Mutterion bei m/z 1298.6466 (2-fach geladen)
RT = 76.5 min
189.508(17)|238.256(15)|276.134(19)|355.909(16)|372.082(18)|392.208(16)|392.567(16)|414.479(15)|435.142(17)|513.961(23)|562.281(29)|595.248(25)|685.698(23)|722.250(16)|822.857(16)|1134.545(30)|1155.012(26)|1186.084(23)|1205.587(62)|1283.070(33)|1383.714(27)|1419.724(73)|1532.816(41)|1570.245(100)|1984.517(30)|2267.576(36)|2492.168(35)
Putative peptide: GDFQFVQNQLTITNLDSLSDNVK
Estimated probability: 0.60
Neutral mass: 2595.279 Da
Matched peaks:
y5: 562.281
y11: 1205.587
y13: 1419.724
y14: 1532.816
b5: 595.248

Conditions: Origin (species): Schistosoma mansoni. Experimental condition: material: esophageal fragment of adult worm; time: adult, 45 days after mouse infection. Cleaved with trypsin. Instrument | Q Exactive HF.